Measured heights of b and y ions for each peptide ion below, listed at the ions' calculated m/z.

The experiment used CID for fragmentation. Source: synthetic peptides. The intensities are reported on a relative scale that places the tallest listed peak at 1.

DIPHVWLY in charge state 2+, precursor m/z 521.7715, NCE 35
182.081:0.54 (y1+)
229.118:0.13 (b2+)
232.119:0.02 (b4++)
295.165:0.30 (y2+)
359.190:0.11 (y5++)
374.692:0.04 (b6++)
407.716:0.07 (y6++)
431.235:0.39 (b7++)
463.230:0.05 (b4+)
464.258:0.03 (y7++)
481.245:0.03 (y3+)
562.298:0.03 (b5+)
580.313:0.03 (y4+)
748.378:0.22 (b6+)
814.425:0.47 (y6+)
861.462:1.00 (b7+)

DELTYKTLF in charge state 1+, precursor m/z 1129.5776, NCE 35
358.161:0.04 (b3+)
380.218:0.01 (y3+)
459.209:0.09 (b4+)
508.313:0.17 (y4+)
622.272:0.13 (b5+)
671.376:0.12 (y5+)
750.367:0.13 (b6+)
772.424:0.09 (y6+)
851.415:0.80 (b7+)
885.508:0.10 (y7+)
964.499:1.00 (b8+)
1014.551:0.15 (y8+)

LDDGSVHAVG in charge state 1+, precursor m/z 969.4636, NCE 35
383.204:0.07 (y4+)
482.272:0.01 (y5+)
626.326:0.06 (y7+)
724.326:0.21 (b7+)
741.353:0.15 (y8+)
795.363:0.57 (b8+)
856.380:0.03 (y9+)
894.432:1.00 (b9+)

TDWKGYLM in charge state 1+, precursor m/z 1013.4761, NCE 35
403.161:0.08 (b3+)
531.256:0.04 (b4+)
588.278:0.07 (b5+)
611.322:0.14 (y5+)
751.341:0.52 (b6+)
797.401:0.77 (y6+)
864.425:1.00 (b7+)

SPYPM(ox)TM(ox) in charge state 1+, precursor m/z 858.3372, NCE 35
267.101:0.04 (y2+)
414.136:0.02 (y3+)
511.189:1.00 (y4+)
592.244:0.08 (b5+)
674.252:0.42 (y5+)
693.291:0.10 (b6+)
771.305:0.02 (y6+)

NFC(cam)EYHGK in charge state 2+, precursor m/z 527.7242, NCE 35
204.134:0.08 (y2+)
262.119:0.16 (b2+)
341.193:0.08 (y3+)
397.169:0.08 (y6++)
422.149:0.09 (b3+)
470.703:0.43 (y7++)
504.257:0.12 (y4+)
551.192:0.04 (b4+)
633.299:0.20 (y5+)
714.255:0.03 (b5+)
793.330:1.00 (y6+)
851.314:0.16 (b6+)
908.336:0.03 (b7+)
940.398:0.02 (y7+)

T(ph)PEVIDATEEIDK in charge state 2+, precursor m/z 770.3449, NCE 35
262.140:0.06 (y2+)
279.074:0.07 (b2+)
367.682:0.06 (y6++)
375.224:0.10 (y3+)
408.117:0.11 (b3+)
460.714:0.02 (y8++)
504.266:0.11 (y4+)
507.185:0.28 (b4+)
517.256:0.05 (y9++)
566.790:0.08 (y10++)
620.269:0.13 (b5+)
631.312:0.10 (y11++)
633.309:0.16 (y5+)
679.838:0.30 (y12++)
734.357:0.37 (y6+)
735.296:0.20 (b6+)
805.394:0.21 (y7+)
806.333:0.08 (b7+)
907.381:0.05 (b8+)
920.421:0.69 (y8+)
1033.505:1.00 (y9+)
1036.423:0.04 (b9+)
1132.573:0.42 (y10+)
1165.466:0.04 (b10+)
1261.616:0.13 (y11+)
1278.550:0.06 (b11+)
1358.669:0.06 (y12+)
1393.577:0.08 (b12+)

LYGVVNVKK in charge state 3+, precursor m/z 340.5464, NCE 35
147.113:0.02 (y1+)
244.663:0.02 (y4++)
277.155:0.18 (b2+)
294.197:0.03 (y5++)
334.176:0.05 (b3+)
372.242:1.00 (y7++)
433.245:0.01 (b4+)
437.263:0.01 (b8++)
453.774:0.29 (y8++)
488.319:0.02 (y4+)
587.388:0.03 (y5+)

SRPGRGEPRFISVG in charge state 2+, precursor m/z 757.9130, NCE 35
244.140:0.03 (b2+)
341.193:0.03 (b3+)
370.694:0.02 (b7++)
398.215:0.04 (b4+)
452.748:0.03 (y8++)
481.259:0.02 (y9++)
497.270:0.06 (b9++)
522.292:0.02 (y5+)
554.316:0.10 (b5+)
559.309:0.01 (y10++)
570.805:0.06 (b10++)
587.820:0.02 (y11++)
611.337:0.17 (b6+)
627.347:0.03 (b11++)
636.346:0.09 (y12++)
670.863:0.04 (b12++)
714.397:0.60 (y13++)
720.397:0.09 (b13++)
740.380:1.00 (b7+)
775.446:0.42 (y7+)
904.489:0.02 (y8+)
961.510:0.08 (y9+)
1117.611:0.02 (y10+)
1253.686:0.02 (b11+)
1271.686:0.08 (y12+)

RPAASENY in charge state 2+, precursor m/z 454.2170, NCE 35
182.081:0.46 (y1+)
254.161:0.11 (b2+)
296.124:0.34 (y2+)
306.659:0.01 (b6++)
325.198:0.05 (b3+)
363.680:0.78 (b7++)
396.235:0.32 (b4+)
425.167:0.03 (y3+)
483.267:0.11 (b5+)
512.199:0.16 (y4+)
583.236:0.02 (y5+)
612.310:0.55 (b6+)
654.273:0.05 (y6+)
726.353:1.00 (b7+)

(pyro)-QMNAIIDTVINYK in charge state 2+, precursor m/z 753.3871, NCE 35
243.080:0.02 (b2+)
310.176:0.08 (y2+)
357.123:0.27 (b3+)
424.219:0.34 (y3+)
428.160:0.54 (b4+)
483.269:0.33 (y8++)
537.303:0.33 (y4+)
539.811:0.03 (y9++)
541.244:0.67 (b5+)
575.329:0.03 (y10++)
632.351:0.03 (y11++)
636.372:0.15 (y5+)
654.328:0.44 (b6+)
697.871:0.02 (y12++)
737.419:0.15 (y6+)
769.355:0.02 (b7+)
852.446:0.78 (y7+)
870.403:0.10 (b8+)
965.530:1.00 (y8+)
969.471:0.13 (b9+)
1078.614:0.15 (y9+)
1082.555:0.33 (b10+)
1149.651:0.01 (y10+)
1196.598:0.03 (b11+)
1263.694:0.03 (y11+)
1359.661:0.12 (b12+)